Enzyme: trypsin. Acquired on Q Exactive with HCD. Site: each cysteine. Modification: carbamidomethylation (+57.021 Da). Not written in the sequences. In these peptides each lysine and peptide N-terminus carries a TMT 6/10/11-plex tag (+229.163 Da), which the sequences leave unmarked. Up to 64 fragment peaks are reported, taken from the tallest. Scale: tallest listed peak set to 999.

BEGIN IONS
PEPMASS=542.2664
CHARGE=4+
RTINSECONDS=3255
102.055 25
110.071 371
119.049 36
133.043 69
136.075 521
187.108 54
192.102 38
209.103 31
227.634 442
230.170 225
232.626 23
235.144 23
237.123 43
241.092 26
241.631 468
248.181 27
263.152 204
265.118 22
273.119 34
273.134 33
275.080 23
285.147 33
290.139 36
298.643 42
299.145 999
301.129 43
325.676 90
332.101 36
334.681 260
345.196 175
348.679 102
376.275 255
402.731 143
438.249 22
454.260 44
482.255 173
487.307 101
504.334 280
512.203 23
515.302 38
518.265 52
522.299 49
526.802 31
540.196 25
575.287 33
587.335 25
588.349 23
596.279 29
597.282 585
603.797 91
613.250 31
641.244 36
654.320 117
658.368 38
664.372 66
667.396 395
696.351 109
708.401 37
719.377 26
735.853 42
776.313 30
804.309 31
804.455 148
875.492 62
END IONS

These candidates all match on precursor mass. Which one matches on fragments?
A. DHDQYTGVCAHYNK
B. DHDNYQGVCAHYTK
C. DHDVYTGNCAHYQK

DHDVYTGNCAHYQK, listed as C.

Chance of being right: 99%
Assignments:
- 376.275: y(1) +K
- 504.334: y(2) +Q
- 667.396: y(3) +Y
- 804.455: y(4) +H
- 402.731: y(4)^2
- 875.492: y(5) +A
- 438.249: y(5)^2
- 518.265: y(6)^2 +C
- 575.287: y(7)^2 +N
- 603.797: y(8)^2 +G
- 654.320: y(9)^2 +T
- 735.853: y(10)^2 +Y
- 345.196: b(1) +D
- 482.255: b(2) +H
- 241.631: b(2)^2
- 597.282: b(3) +D
- 299.145: b(3)^2
- 696.351: b(4) +V
- 348.679: b(4)^2
- 487.307: y(2)-NH3
- 232.626: b(2)-H2O^2
- 290.139: b(3)-H2O^2
- 454.260: a(2)
- 209.103: int(AH)
- 237.123: int(YT-CO)
- 265.118: int(YT)
- 273.119: int(TGN)
- 273.134: int(HY-CO)
- 275.080: int(NC)
- 301.129: int(HY)
- 332.101: int(GNC)
- 110.071: imm(H)
- 133.043: imm(C(cam))
- 136.075: imm(Y)
- 230.170: tag ion